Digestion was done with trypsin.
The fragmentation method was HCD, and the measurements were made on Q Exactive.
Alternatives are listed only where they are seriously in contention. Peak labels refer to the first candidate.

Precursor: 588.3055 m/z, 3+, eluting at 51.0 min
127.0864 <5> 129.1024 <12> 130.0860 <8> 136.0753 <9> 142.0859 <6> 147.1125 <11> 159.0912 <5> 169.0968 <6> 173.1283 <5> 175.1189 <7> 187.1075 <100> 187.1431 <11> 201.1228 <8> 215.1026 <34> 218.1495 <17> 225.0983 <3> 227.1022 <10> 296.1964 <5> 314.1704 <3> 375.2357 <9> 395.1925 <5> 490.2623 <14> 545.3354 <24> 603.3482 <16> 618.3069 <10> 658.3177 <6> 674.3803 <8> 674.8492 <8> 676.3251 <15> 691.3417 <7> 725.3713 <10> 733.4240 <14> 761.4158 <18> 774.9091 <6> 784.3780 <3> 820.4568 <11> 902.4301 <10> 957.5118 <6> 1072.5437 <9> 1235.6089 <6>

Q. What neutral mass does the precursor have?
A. 1761.895 Da; that is (m/z − 1.00728) times 3.

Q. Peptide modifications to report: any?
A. No reportable modification.

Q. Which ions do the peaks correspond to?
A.
147.1125,y1
218.1495,y2
733.4240,y7
820.4568,y8
957.5118,y9
1072.5437,y10
1235.6089,y11
618.3069,y11(2+)
674.8492,y12(2+)
725.3713,y13(2+)
774.9091,y14(2+)
215.1026,b2
314.1704,b3
129.1024,y1-H2O
130.0860,y1-NH3
201.1228,y2-NH3
187.1075,a2
225.0983,internal HS
136.0753,Imm-Y

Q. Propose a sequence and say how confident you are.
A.
#1 DVVTLYDHSPSAFLAK, 99%

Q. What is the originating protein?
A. Protein PAM1 (PAM1, P37304), residues 198 to 213.

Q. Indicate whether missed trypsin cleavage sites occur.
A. Zero.